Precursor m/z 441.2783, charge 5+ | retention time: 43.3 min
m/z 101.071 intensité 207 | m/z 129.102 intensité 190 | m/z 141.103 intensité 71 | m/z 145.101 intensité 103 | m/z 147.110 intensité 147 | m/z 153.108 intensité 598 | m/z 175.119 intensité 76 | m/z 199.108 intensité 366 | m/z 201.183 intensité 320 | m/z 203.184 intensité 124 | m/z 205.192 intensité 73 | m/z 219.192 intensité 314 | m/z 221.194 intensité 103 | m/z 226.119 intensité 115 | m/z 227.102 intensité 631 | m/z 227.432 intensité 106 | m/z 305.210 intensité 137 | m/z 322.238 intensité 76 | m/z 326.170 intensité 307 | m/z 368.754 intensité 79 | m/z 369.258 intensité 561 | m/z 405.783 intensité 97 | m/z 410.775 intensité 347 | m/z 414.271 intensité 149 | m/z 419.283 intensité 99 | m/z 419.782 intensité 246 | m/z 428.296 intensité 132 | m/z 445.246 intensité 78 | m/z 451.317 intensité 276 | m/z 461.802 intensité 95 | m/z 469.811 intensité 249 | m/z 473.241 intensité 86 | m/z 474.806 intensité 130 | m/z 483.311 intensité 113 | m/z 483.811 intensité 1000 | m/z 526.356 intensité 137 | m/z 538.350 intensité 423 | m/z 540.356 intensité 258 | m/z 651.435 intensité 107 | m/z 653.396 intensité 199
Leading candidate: (itraq8)-K(itraq8)TQIPEVFLSK(itraq8) [very strong]
Molecular formula: C81[13C]21H172N23[15N]3O26; Monoisotopic mass: 2201.3552 Da; Precursor error: -0.0 ppm; Matched intensity: 48%; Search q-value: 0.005; Source protein: Vitamin D-binding protein (GC, A0A8C2RP84); Position in protein: 375-385; Precursor neutral mass: 2201.355 Da; Residues the ladder does not order: P5-E6, V7-F8
Assigned peaks: 101.071 -> imm. Q; 305.210 -> cleaved tag; 326.170 -> internal PEV; 369.258 -> b1^2+; 410.775 -> b2-H2O^2+; 419.782 -> b2^2+; 451.317 -> y1; 473.241 -> internal PEVF; 474.806 -> b3-H2O^2+; 483.811 -> b3^2+; 538.350 -> y2; 540.356 -> b4^2+; 651.435 -> y3; 653.396 -> b6^2+

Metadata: Sample source (organism): Capra hircus. Sample details: strain: Anhui white goat; material: ovary; itraq mix: prepubertal and pubertal ovaries. The proteins had been digested by trypsin. Acquisition was done on Q Exactive HF.